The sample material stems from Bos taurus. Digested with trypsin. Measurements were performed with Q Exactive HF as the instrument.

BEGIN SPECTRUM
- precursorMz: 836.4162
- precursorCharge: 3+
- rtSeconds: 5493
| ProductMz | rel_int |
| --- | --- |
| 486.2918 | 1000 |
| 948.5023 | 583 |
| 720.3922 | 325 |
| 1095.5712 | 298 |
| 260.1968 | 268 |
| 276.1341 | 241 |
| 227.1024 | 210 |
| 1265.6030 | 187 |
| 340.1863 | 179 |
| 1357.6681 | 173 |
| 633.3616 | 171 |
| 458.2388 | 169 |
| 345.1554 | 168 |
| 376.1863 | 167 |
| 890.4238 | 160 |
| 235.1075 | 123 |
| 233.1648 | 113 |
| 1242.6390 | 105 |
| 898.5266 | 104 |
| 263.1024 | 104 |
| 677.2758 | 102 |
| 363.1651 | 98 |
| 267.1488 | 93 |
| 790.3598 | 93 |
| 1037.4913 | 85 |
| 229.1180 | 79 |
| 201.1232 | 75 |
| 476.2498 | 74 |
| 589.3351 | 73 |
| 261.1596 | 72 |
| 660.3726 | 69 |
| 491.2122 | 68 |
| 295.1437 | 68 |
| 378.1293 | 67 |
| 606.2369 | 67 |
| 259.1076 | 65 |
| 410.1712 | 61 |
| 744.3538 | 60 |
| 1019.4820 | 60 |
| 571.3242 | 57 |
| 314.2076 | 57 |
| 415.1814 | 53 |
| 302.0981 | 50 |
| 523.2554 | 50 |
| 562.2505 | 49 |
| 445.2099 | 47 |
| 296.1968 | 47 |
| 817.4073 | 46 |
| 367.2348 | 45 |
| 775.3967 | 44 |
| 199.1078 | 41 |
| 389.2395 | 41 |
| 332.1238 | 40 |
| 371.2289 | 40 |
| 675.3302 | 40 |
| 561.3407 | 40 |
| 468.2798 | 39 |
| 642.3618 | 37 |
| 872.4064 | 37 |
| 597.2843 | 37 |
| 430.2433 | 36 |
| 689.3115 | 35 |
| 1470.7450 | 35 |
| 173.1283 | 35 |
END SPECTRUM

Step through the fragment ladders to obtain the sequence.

The precursor at m/z 836.4162, charge 3+, has a neutral mass of 2506.227 Da.

y ions, from the C-terminus, starting at water plus a proton (19.018):
y2 260.1968: +241.1790 = tentatively K + L/I, order unknown
y3 389.2395: +129.0427 = E
y4 486.2918: +97.0523 = P
y5 633.3616: +147.0698 = F
y6 720.3922: +87.0306 = S
y8 948.5023: +228.1101 = tentatively D + L/I, or E + V, or M + P, order unknown
y9 1095.5712: +147.0689 = F
y10 1242.6390: +147.0678 = F
y11 1357.6681: +115.0291 = D
y12 1470.7450: +113.0769 = L/I
Delta (MH+ - last y): 1036.49 = an unassigned stretch

The b series is read from the N-terminus and starts from a proton (1.007):
b2 276.1341: +275.1268 = tentatively F + Q, or K + M(+15.99), order unknown
b3 363.1651: +87.0310 = S
b4 476.2498: +113.0847 = L/I
b5 589.3351: +113.0853 = L/I
b6 660.3726: +71.0375 = A
b7 775.3967: +115.0241 = D
b8 890.4238: +115.0271 = D
b9 1037.4913: +147.0675 = F
b11 1265.6030: +228.1117 = tentatively D + L/I, or E + V, or M + P, order unknown

These steps get as far as [275.1268 Da]SLLADDFLDFF[228.1101 Da]SFPE[241.1790 Da], leaving the gaps open. Mass does not tell L from I, so L stands for either.

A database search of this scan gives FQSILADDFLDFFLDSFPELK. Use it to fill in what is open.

275.1268: FQ, 275.127 by calculation
228.1101: LD, 228.111 by calculation
241.1790: LK, 241.179 by calculation
Whole peptide: calculated 2506.231 Da, measured 2506.227.

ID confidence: secure
Ions assigned:
* 173.1283 = int SI-CO
* 199.1078 = int PE-CO
* 201.1232 = int SI
* 227.1024 = int PE
* 229.1180 = int LD
* 233.1648 = int FL-CO
* 235.1075 = int SF
* 259.1076 = b2-NH3
* 260.1968 = y2
* 261.1596 = int FL
* 263.1024 = int DF
* 267.1488 = int FF-CO
* 276.1341 = b2
* 295.1437 = int FF
* 296.1968 = int SIL-H2O
* 302.0981 = int ADD
* 314.2076 = int SIL
* 340.1863 = int PEL
* 345.1554 = b3-H2O
* 363.1651 = b3
* 371.2289 = y3-H2O
* 376.1863 = int DFL
* 378.1293 = int DDF
* 389.2395 = y3
* 410.1712 = int DFF
* 415.1814 = int LADD
* 458.2388 = b4-H2O
* 468.2798 = y4-H2O
* 476.2498 = b4
* 486.2918 = y4
* 491.2122 = int DDFL
* 523.2554 = int FLDF
* 561.3407 = a5
* 571.3242 = b5-H2O
* 589.3351 = b5
* 633.3616 = y5
* 642.3618 = b6-H2O
* 660.3726 = b6
* 720.3922 = y6
* 775.3967 = b7
* 817.4073 = y7-H2O
* 872.4064 = b8-H2O
* 890.4238 = b8
* 948.5023 = y8
* 1019.4820 = b9-H2O
* 1037.4913 = b9
* 1095.5712 = y9
* 1242.6390 = y10
* 1265.6030 = b11
* 1357.6681 = y11
* 1470.7450 = y12